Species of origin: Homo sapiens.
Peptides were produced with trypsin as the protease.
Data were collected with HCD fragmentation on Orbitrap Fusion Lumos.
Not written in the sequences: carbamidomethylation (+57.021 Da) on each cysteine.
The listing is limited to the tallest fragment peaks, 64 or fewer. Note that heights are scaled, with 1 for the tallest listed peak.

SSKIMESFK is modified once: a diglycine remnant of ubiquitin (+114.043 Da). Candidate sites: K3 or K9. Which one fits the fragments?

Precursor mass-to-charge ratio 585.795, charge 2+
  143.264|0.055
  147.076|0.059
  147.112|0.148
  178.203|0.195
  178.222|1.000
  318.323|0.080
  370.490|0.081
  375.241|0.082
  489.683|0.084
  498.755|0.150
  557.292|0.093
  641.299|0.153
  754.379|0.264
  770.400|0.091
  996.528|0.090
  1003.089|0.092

SSK[GG]IMESFK, modified at K3. There is a fit between y1+ at 147.112, y5+ at 641.299 and y6+ at 754.379 and K3, and none between y1+ at 147.112, y5+ at 641.299 and y6+ at 754.379 and K9.

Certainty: very strong
Fragment matches: y1+ +K = 147.112 | y5+ = 641.299 | y6+ +I = 754.379 | y7+ +K[GG] = 996.528 | y7++ = 498.755 | a2+ = 147.076